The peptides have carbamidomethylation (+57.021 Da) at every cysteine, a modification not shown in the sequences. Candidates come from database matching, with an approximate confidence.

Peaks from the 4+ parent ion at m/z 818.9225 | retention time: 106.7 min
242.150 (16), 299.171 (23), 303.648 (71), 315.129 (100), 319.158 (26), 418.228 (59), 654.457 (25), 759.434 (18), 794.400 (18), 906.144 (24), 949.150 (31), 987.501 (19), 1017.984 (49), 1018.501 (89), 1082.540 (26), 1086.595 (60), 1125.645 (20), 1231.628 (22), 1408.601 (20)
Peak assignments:
* 319.158 = y3+
* 418.228 = y4+
* 1017.984 = y18++
* 906.144 = y25+++
* 949.150 = y26+++
* 315.129 = b3+
* 794.400 = b8-H2O+
* 242.150 = internal QL
* 299.171 = internal AIN
Top candidate: GEQLEAAINALKN[Deamidated]GEVLLVENTRFEDVDGK (0.30) or GEQLEAAINALKNGEVLLVEN[Deamidated]TRFEDVDGK (0.05) or other (0.65)
The peaks do not settle the modification site.
Neutral mass: 3271.661 Da

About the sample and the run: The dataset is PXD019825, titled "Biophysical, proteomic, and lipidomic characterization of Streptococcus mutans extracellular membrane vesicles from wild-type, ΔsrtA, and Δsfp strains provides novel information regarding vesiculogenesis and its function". This sample is of Streptococcus mutans serotype C origin. Conditions of this sample: material: cytoplasmic membrane; medium: Terleckyj defined medium; genotype: sfp deletion. Digestion was done with trypsin. Source instrument: Q Exactive HF.